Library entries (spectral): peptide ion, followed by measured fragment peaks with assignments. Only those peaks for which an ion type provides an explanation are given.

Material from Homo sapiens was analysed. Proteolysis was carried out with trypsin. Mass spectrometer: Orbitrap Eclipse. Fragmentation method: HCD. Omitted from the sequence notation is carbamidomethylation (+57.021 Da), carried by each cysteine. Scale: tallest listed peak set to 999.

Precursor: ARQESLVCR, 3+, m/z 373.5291
84.05 245 immonium E-H2O
86.10 384 immonium L/I
102.06 152 immonium E
133.04 83 immonium C(cam)
158.09 109 y1-NH3
175.12 348 y1
211.12 239 b2-NH3
217.61 192 y3^2
228.15 203 b2
274.16 72 y4^2
277.64 84 b5-H2O^2
318.13 132 y2-NH3
335.15 391 y2
356.21 112 b3
434.22 999 y3
457.26 127 a4
485.25 214 b4
544.29 82 a5
547.31 219 y4
554.28 170 b5-H2O
572.29 358 b5
634.34 83 y5
685.37 187 b6
Estimated confidence: almost certain, 99%

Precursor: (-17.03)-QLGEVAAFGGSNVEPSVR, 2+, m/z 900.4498
102.06 47 immonium E
120.08 171 immonium F
159.08 62 GE-CO internal
175.12 266 y1
187.07 505 GE internal
197.13 75 a2
225.12 98 b2
286.14 105 GEV internal
411.19 314 b4
458.27 999 y4
482.26 134 a5
510.26 289 b5
581.29 478 b6
587.31 335 y5
652.33 392 b7
799.41 123 b8
887.44 84 y8
891.93 155 precursor-NH3^2
944.48 240 y9
1001.50 641 y10
1148.57 607 y11
1213.57 241 b13
1219.61 274 y12
1220.61 290 y12+i
1290.64 247 y13
1342.63 228 b14
1343.63 237 b14+i
Estimated confidence: almost certain, 99%